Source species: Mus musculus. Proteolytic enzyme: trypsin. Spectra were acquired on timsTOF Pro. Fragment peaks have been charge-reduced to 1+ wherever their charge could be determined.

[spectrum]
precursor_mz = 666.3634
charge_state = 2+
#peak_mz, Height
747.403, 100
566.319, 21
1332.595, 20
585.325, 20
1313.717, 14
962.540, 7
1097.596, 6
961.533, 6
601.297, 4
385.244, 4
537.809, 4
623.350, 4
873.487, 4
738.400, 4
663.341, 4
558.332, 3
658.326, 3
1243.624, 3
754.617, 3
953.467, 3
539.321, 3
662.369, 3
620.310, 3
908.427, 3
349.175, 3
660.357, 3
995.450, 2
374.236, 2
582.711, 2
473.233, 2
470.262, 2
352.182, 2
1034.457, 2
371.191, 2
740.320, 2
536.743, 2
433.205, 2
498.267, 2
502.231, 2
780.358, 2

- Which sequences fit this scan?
  - EAGLK[hydroxyisobutyryl]PFEQVK (90%)

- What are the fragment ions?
  b4	371.191
y3	374.236
int GLK[hydroxyisobutyryl]	385.244
y8(2+)	537.809
y9(2+)	566.319
b5	585.325
int PFEQV	601.297
y6	747.403
y7	961.533

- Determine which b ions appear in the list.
  b4 and b5.